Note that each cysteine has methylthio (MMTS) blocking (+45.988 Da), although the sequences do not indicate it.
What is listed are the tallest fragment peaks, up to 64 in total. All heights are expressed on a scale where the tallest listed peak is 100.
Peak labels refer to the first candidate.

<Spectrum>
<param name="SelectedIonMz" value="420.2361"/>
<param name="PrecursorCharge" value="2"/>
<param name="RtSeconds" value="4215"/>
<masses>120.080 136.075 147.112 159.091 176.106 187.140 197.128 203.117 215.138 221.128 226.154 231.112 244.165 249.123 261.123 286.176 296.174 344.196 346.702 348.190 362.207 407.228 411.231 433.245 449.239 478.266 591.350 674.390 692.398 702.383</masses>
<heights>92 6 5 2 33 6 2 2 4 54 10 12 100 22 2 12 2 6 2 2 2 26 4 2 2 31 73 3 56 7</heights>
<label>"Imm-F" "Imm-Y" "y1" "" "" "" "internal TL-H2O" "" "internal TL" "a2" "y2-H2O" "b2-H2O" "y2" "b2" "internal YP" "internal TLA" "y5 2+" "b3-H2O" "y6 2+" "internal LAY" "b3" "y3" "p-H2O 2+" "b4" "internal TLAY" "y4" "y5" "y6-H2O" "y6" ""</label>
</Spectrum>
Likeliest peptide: FTLAYPK
Chance of being right: 0.99
PTMs: none
Formula: C42H62N8O10
Calculated monoisotopic mass: 838.4589 Da
Precursor error: -1.5 ppm
Explained intensity: 91%
From protein: Uncharacterized protein (POCTA_138.1.T0090058, A0A8S1SCR8)
Position in protein: 316-322
Neutral mass: 838.458 Da

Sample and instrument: For digestion, trypsin was used. The data come from LTQ Orbitrap Elite.